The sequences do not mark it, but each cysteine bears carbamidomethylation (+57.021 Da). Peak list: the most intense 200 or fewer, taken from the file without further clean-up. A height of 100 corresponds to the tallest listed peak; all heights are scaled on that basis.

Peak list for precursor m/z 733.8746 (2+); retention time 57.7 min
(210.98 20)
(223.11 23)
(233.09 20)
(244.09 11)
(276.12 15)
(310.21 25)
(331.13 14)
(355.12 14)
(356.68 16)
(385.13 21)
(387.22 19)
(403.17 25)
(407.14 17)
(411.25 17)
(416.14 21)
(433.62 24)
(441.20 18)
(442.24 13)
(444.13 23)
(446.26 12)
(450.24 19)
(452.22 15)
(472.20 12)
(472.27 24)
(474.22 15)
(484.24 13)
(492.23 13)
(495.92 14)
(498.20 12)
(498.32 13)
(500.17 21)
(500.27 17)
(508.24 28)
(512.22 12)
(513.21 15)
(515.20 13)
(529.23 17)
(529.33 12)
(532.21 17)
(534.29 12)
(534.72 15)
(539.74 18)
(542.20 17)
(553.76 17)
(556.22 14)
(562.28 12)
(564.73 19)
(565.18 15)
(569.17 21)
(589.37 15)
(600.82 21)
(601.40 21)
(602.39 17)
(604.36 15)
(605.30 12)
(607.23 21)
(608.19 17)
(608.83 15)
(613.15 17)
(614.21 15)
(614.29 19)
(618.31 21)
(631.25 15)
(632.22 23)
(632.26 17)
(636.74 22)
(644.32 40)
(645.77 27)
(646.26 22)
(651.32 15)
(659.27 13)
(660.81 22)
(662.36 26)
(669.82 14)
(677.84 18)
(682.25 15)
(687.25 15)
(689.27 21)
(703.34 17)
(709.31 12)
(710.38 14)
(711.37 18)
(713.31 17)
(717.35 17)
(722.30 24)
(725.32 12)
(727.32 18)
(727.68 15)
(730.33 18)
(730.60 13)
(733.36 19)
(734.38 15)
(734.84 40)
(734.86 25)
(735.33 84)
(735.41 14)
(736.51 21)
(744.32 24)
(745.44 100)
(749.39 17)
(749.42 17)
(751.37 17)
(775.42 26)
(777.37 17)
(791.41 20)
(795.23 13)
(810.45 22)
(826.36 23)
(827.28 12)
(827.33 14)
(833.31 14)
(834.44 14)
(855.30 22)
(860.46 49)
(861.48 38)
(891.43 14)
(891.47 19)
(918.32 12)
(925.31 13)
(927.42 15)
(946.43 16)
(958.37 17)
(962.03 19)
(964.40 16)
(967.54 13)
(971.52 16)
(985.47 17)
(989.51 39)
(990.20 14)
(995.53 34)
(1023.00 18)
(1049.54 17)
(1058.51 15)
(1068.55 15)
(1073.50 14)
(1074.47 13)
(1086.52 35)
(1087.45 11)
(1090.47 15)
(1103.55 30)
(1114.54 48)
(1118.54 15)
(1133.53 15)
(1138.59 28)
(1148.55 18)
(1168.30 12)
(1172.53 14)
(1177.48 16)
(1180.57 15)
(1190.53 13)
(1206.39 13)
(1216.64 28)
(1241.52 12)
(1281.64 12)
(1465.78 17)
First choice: YSLNEDGSELVIK
Confidence: confident, 99%
Modified residues: none
Calculated monoisotopic mass: 1465.7300 Da
Precursor error: +3.1 ppm
Explained intensity: 14%
Bonds covered: 6 of 12
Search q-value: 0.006
Marked peaks: 223.11 a2, 233.09 b2-18, 601.40 y5, 608.83 y11^2, 722.30 b6, 745.44 y7, 860.46 y8, 971.52 y9-18, 989.51 y9, 1086.52 y10-17, 1090.47 b10-18, 1103.55 y10, 1190.53 b11-17, 1216.64 y11

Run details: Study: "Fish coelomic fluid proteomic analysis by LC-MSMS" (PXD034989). The enzyme used for digestion was trypsin. The data come from timsTOF Pro.